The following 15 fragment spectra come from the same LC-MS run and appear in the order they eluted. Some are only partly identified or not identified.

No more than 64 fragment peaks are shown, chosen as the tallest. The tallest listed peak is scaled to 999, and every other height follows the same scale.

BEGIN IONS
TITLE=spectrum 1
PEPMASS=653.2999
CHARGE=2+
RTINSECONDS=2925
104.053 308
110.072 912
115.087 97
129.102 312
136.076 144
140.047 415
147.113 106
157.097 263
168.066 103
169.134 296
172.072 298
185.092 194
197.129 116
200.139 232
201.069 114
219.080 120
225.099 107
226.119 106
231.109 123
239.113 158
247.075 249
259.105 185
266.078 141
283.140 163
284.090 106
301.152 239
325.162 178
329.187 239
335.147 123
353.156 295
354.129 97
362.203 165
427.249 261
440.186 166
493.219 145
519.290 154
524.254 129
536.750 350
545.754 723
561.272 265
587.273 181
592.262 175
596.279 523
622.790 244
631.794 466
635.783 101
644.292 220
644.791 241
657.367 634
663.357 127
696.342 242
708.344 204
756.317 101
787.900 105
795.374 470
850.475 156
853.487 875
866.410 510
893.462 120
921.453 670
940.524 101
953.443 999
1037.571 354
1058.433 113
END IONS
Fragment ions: y(6) = 561.272; y(7) = 708.344; y(8) = 795.374; y(9) = 866.410; y(10) = 953.443; y(11)²⁺ = 545.754; y(12)²⁺ = 596.279; b(3) = 353.156; b(4) = 440.186; y(11)-H2O²⁺ = 536.750; y(12)-H2O²⁺ = 587.273; b(3)-H2O = 335.147; b(5)-H2O = 493.219; a(3) = 325.162; prec-H2O²⁺ = 644.292; prec-NH3²⁺ = 644.791; immonium H = 110.072
ID: [Carbamyl]-ATHSASFGQGSGR - likely

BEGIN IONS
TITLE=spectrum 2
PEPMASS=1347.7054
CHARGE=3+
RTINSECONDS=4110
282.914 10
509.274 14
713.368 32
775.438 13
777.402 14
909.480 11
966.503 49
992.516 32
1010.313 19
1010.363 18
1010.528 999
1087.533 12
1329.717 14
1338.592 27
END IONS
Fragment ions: y(16)²⁺ = 1010.528
ID: LQVGISLIDPLQQN[Deamidated]QM[Oxidation]QPIFLWTSKC[Carbamidomethyl]LRPPTLC[Carbamidomethyl]K as its M+1 isotope - long shot; or LQ[Deamidated]VGISLIDPLQQNQM[Oxidation]QPIFLWTSKC[Carbamidomethyl]LRPPTLC[Carbamidomethyl]K as its M+1 isotope - long shot; or LQVGISLIDPLQQNQM[Oxidation]QPIFLWTSKC[Carbamidomethyl]LRPPTLC[Carbamidomethyl]K as its M+2 isotope - long shot; or LQVGISLIDPLQQNQ[Deamidated]M[Oxidation]QPIFLWTSKC[Carbamidomethyl]LRPPTLC[Carbamidomethyl]K as its M+1 isotope - long shot

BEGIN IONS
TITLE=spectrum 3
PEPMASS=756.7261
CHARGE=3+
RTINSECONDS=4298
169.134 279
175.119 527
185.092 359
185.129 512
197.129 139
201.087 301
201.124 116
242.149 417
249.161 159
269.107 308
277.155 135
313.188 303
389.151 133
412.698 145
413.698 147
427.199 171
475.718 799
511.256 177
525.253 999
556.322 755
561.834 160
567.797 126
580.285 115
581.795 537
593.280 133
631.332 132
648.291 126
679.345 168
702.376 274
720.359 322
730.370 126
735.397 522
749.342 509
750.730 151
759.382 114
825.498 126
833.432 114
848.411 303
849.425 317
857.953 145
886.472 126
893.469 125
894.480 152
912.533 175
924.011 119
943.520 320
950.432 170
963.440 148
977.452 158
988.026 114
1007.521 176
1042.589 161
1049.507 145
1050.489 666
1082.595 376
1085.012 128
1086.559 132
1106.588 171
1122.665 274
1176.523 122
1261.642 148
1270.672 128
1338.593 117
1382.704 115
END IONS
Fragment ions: -
ID: none found

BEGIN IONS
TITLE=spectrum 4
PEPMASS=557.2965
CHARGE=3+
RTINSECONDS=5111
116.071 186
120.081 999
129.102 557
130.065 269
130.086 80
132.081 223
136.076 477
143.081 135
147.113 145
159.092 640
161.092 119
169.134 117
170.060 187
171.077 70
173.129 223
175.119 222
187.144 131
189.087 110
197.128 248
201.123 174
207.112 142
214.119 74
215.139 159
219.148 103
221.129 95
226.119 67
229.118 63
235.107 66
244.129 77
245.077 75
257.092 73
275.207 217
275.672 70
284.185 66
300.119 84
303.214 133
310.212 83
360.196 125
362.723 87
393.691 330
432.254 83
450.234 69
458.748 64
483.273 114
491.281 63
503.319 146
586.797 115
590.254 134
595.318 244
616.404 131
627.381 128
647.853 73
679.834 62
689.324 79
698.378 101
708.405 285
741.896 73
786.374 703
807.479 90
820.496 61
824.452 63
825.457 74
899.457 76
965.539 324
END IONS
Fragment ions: y(1) = 175.119; y(2) = 303.214; y(3) = 432.254; y(4) = 595.318; y(5) = 708.405; y(6) = 807.479; y(8) = 965.539; y(8)²⁺ = 483.273; y(11)²⁺ = 647.853; y(12)²⁺ = 698.378; y(13)²⁺ = 741.896; immonium Y = 136.076; immonium W = 159.092
ID: WSTESIGTVLYEKR as its M+1 isotope - very likely

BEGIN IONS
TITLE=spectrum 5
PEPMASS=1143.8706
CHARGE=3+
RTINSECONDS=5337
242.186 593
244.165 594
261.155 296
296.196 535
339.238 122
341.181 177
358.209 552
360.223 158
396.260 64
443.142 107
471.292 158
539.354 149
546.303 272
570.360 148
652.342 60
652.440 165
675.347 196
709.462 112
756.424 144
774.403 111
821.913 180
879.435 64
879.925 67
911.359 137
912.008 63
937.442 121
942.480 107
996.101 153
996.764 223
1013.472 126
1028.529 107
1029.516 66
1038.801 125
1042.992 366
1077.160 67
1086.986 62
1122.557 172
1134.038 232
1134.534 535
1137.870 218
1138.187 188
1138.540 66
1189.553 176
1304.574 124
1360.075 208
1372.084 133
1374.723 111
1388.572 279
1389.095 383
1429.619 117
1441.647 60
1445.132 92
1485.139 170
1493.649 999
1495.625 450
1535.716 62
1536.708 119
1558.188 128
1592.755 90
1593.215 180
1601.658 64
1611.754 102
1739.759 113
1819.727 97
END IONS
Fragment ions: y(2) = 244.165; y(3) = 358.209; y(4) = 471.292; y(5) = 570.360; y(7) = 756.424; y(9) = 942.480; y(10) = 1029.516; y(11) = 1189.553; y(12) = 1304.574; y(13) = 1441.647; y(14) = 1601.658; y(16) = 1819.727; y(24)²⁺ = 1360.075; y(25)²⁺ = 1388.572; y(26)²⁺ = 1445.132; y(27)²⁺ = 1493.649; y(28)³⁺ = 1038.801; b(5) = 539.354; b(6) = 652.440; b(7) = 709.462; b(26)²⁺ = 1429.619; b(28)²⁺ = 1535.716; y(3)-NH3 = 341.181; y(27)-NH3²⁺ = 1485.139; b(3)-H2O = 296.196; int. IK = 242.186; int. IKP = 339.238; int. KPIG = 396.260
ID: VTIKPIGPGMVQQMQSMC[Carbamidomethyl]HDC[Carbamidomethyl]SGEGEVINPK as its M+2 isotope - near certain

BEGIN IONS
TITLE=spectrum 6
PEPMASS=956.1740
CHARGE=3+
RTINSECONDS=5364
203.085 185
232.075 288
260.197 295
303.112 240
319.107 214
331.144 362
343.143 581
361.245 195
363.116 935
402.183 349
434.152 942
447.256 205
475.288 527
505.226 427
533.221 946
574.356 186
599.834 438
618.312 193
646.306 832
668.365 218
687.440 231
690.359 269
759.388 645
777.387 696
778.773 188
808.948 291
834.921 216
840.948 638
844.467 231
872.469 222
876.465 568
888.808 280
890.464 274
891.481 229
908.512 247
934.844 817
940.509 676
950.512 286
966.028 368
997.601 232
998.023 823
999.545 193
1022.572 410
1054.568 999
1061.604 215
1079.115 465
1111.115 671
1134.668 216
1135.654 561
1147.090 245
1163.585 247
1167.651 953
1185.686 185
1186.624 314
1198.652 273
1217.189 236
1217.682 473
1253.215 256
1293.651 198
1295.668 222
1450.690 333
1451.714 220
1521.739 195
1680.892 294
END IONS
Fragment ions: -
ID: not identified

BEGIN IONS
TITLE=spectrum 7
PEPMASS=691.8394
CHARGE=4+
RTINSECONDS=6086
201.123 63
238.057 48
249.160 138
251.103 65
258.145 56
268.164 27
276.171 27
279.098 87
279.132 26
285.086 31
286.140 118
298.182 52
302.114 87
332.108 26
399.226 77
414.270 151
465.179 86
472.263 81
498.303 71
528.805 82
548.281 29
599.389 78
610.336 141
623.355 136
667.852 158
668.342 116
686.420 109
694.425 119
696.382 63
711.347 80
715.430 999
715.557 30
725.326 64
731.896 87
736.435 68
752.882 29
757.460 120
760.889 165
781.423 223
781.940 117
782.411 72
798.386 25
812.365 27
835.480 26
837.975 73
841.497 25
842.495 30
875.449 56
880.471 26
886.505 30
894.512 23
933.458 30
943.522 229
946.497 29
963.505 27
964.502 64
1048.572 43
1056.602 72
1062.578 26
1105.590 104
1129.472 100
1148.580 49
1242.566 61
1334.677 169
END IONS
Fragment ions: y(4) = 414.270; y(6) = 599.389; y(7) = 686.420; y(8) = 757.460; y(9) = 886.505; y(10) = 943.522; y(10)²⁺ = 472.263; y(11) = 1056.602; y(11)²⁺ = 528.805; y(12)²⁺ = 610.336; y(13) = 1334.677; y(13)²⁺ = 667.852; y(14)²⁺ = 760.889; b(2) = 276.171; b(6) = 711.347; b(7) = 798.386; b(10) = 1129.472; b(11) = 1242.566; y(2)-NH3 = 201.123; int. PVA = 268.164; int. TDD = 332.108; int. WDY = 465.179
ID: FKYSNASTDDLWDYLGEASGKPVAK as its M+2 isotope - near certain

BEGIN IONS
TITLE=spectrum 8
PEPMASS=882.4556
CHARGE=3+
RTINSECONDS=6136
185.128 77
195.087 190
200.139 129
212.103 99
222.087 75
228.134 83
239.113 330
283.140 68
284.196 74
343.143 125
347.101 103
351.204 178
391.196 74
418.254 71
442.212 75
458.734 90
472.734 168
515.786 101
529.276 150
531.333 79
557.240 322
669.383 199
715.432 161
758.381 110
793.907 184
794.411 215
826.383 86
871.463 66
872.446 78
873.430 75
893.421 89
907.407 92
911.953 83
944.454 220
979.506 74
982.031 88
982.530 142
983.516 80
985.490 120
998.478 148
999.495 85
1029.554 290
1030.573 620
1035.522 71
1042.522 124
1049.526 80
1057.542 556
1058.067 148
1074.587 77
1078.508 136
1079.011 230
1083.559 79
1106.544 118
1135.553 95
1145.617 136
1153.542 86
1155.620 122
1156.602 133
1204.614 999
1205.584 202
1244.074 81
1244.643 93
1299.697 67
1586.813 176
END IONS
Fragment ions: y(10) = 1030.573; y(10)²⁺ = 515.786; y(11) = 1145.617; y(16) = 1586.813; y(16)²⁺ = 793.907; b(7) = 873.430; b(8) = 944.454; b(8)²⁺ = 472.734; b(9) = 1057.542; b(9)²⁺ = 529.276; a(9) = 1029.554; int. PGG = 212.103; int. PGGM = 343.143; int. PGGMV = 442.212; int. PGGMVD = 557.240; y(16)²⁺ 13C = 794.411
ID: RKDTGEWAIPGGMVDPGDTVSITLK as its M+2 isotope - toss-up

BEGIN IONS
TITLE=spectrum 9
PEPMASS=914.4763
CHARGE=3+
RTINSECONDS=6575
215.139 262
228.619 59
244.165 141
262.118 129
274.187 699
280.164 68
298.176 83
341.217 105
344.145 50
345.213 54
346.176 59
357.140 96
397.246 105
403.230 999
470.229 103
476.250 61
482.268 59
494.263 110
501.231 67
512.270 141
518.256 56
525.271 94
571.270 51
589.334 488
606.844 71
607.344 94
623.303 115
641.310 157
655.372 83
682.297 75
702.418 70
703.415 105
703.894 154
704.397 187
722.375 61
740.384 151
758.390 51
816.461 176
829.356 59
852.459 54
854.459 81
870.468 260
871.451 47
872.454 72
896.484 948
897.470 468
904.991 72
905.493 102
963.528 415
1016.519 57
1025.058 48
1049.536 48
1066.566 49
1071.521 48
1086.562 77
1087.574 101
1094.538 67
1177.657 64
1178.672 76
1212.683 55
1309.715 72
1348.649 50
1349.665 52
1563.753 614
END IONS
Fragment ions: y(2) = 244.165; y(3) = 341.217; y(7) = 703.415; y(9) = 905.493; y(12) = 1212.683; y(12)²⁺ = 606.844; y(13)²⁺ = 655.372; y(14)²⁺ = 703.894; b(10) = 1016.519; y(6)-NH3 = 589.334; y(12)²⁺ 13C = 607.344; y(14)²⁺ 13C = 704.397
ID: GSIVVKDGEMMWPPPPIAMPPPAPPK as its M+2 isotope - likely

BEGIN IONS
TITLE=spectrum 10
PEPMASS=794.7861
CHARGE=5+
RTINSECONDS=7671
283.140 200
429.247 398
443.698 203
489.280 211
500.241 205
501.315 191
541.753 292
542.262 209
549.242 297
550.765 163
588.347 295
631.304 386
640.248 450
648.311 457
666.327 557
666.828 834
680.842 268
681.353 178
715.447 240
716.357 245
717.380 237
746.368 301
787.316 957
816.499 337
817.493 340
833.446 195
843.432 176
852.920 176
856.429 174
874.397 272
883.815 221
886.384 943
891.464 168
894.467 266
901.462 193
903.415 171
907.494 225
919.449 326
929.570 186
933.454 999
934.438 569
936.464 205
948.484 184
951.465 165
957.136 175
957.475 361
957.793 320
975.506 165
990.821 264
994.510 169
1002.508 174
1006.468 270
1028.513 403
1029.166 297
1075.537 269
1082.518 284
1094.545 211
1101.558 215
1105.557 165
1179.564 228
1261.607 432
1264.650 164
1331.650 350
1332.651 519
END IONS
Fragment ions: y(6) = 717.380; y(8) = 919.449; y(10) = 1075.537; y(12) = 1261.607; y(12)²⁺ = 631.304; y(13)²⁺ = 680.842; y(14)²⁺ = 716.357; y(16)²⁺ = 852.920; y(21)²⁺ = 1082.518; y(23)²⁺ = 1179.564; y(27)³⁺ = 933.454; y(28)³⁺ = 957.136; y(29)³⁺ = 990.821; y(30)³⁺ = 1028.513; b(6) = 640.248; b(7) = 787.316; b(8) = 886.384; b(8)²⁺ = 443.698; b(9)²⁺ = 500.241; b(10)²⁺ = 550.765; b(10)-H2O²⁺ = 541.753; y(28)³⁺ 13C = 957.475
ID: HGC[Carbamidomethyl]IGDFVLTAPMVLGHESSGVIC[Carbamidomethyl]AVGEGVSDLKEGDR as its M+1 isotope - very likely

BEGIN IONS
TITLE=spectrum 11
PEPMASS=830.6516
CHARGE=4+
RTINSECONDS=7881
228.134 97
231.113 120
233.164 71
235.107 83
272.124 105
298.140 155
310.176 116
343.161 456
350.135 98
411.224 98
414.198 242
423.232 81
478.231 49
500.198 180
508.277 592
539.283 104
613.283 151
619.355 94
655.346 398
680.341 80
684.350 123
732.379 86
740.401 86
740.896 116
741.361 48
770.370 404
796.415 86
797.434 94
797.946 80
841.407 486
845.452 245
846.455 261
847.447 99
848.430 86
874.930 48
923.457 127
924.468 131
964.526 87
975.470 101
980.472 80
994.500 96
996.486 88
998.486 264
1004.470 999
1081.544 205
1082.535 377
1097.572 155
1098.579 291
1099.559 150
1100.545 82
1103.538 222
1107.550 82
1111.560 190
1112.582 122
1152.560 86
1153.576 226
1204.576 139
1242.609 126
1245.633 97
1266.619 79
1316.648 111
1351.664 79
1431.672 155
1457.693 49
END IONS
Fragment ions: y(2) = 310.176; y(3) = 411.224; y(4) = 508.277; y(5) = 655.346; y(6) = 770.370; y(7) = 841.407; y(8) = 1004.470; y(9) = 1103.538; y(10) = 1204.576; y(11) = 1351.664; b(5) = 500.198; b(6) = 613.283; b(9) = 998.486; b(10) = 1111.560; b(11) = 1242.609; b(13) = 1457.693; y(21)-NH3²⁺ = 1152.560; b(9)-H2O = 980.472; b(19)-H2O²⁺ = 975.470; a(3) = 272.124; int. YA = 235.107; int. PAE = 298.140; int. YAD = 350.135; int. PAEIQ = 539.283
ID: SDPAEIQKEIMTNGPVEGAFTVYADFPTYK as its M+1 isotope - very likely; or SDPAEIQKEIMTN[Deamidated]GPVEGAFTVYADFPTYK - long shot

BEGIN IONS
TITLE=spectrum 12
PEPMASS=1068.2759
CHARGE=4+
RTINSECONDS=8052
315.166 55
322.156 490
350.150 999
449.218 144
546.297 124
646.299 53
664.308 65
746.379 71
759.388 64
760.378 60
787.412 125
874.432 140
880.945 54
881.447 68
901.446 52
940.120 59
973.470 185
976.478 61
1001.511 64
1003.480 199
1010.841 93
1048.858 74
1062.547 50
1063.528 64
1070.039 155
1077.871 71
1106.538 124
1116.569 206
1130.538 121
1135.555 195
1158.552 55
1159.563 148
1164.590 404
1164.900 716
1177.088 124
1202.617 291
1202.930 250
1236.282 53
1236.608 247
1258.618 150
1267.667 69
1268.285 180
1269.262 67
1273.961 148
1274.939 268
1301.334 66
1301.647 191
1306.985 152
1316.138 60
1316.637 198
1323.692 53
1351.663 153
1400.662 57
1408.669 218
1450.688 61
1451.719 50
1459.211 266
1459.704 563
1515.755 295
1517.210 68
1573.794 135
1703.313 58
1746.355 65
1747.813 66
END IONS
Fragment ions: y(5) = 546.297; y(7) = 746.379; y(8) = 874.432; y(9) = 1003.480; y(10) = 1116.569; y(14) = 1573.794; y(14)²⁺ = 787.412; y(21)²⁺ = 1177.088; y(22)²⁺ = 1258.618; y(23)²⁺ = 1316.138; y(24)³⁺ = 901.446; y(25)²⁺ = 1408.669; y(26)²⁺ = 1459.211; y(27)²⁺ = 1515.755; y(27)³⁺ = 1010.841; y(30)³⁺ = 1106.538; y(31)³⁺ = 1135.555; y(32)²⁺ = 1746.355; y(32)³⁺ = 1164.590; y(35)³⁺ = 1273.961; y(36)³⁺ = 1306.985; b(2) = 350.150; b(3) = 449.218; b(5) = 664.308; b(12) = 1351.663; y(26)-NH3²⁺ = 1450.688; b(5)-H2O = 646.299; b(6)-H2O = 759.388; b(6)-NH3 = 760.378; a(2) = 322.156; a(12) = 1323.692; prec-NH3⁴⁺ = 1063.528; int. VNT = 315.166; y(23)²⁺ 13C = 1316.637; y(26)²⁺ 13C = 1459.704
ID: YWVNTLSSSSLLTNADYTNHQIADLSEKLEQAESQVGR as its M+2 isotope - near certain

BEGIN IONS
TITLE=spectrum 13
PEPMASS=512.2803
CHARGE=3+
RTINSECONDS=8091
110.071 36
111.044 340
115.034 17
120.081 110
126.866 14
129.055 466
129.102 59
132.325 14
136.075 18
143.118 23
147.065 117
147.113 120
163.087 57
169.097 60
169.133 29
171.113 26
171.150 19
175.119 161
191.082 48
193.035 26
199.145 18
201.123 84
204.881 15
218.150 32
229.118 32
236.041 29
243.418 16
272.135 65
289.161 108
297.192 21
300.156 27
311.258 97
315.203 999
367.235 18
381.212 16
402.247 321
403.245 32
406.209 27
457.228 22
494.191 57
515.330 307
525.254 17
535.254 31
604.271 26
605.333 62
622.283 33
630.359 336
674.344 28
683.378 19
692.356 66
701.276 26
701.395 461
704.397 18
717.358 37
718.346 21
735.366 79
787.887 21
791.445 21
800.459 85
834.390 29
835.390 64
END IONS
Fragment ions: y(1) = 175.119; y(2) = 289.161; y(3) = 402.247; y(4) = 515.330; y(5) = 630.359; y(6) = 701.395; y(7) = 800.459; b(3) = 406.209; b(4) = 535.254; b(5) = 622.283; b(6) = 735.366; y(2)-NH3 = 272.135; y(6)-H2O = 683.378; b(5)-H2O = 604.271; b(6)-H2O = 717.358; b(6)-NH3 = 718.346; int. ADL = 300.156; immonium F = 120.081
ID: [Carbamyl]-SKFESLVADLINR - likely

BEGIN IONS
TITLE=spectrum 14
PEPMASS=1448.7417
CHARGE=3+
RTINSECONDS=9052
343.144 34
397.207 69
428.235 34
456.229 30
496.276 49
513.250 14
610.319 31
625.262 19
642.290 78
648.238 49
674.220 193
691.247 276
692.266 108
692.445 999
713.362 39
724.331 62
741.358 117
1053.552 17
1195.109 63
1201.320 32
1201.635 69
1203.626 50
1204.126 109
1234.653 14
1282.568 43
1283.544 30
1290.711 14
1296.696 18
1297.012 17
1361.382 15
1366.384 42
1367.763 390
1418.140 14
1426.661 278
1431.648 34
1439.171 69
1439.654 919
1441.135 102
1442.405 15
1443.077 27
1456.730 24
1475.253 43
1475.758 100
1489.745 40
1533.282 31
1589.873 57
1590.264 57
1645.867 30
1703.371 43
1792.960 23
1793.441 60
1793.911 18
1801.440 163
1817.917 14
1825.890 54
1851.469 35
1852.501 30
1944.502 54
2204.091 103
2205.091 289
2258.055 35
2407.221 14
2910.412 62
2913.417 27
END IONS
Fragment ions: y(6) = 692.445; y(11) = 1290.711; y(26)²⁺ = 1475.253; y(29)²⁺ = 1645.867; y(32)²⁺ = 1801.440; y(37)³⁺ = 1366.384; b(3) = 343.144; b(4) = 456.229; b(5) = 513.250; b(6) = 642.290; b(7) = 741.358; b(33)²⁺ = 1825.890; y(15)-NH3 = 1793.911; y(32)-NH3²⁺ = 1792.960; b(6)-NH3 = 625.262; b(7)-NH3 = 724.331; a(4) = 428.235; a(7) = 713.362; prec-NH3³⁺ = 1442.405; int. PIGE = 397.207; int. PIGEV = 496.276; y(26)²⁺ 13C = 1475.758
ID: MNPIGEVPTLIIDGHTLTQSIGIMEYLDETRPDPPLLPR as its M+2 isotope - long shot; or MNPIGEVPTLIIDGHTLTQ[Deamidated]SIGIMEYLDETRPDPPLLPR as its M+1 isotope - long shot

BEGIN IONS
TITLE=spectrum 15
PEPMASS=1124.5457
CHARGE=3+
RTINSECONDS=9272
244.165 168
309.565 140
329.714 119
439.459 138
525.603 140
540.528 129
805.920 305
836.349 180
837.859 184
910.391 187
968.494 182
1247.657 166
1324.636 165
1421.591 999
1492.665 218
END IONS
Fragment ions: y(2) = 244.165; y(8) = 968.494; y(11) = 1324.636; b(15)²⁺ = 836.349
ID: AGETYVHSFGMTENFFILLENPYFMSVPK as its M+3 isotope - toss-up

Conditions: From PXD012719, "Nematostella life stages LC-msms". Material from Nematostella vectensis was analysed. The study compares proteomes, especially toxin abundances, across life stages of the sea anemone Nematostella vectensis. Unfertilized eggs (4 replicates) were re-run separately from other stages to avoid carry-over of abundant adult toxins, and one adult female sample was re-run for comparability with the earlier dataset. Enzyme: trypsin. Setup: Q Exactive, HCD.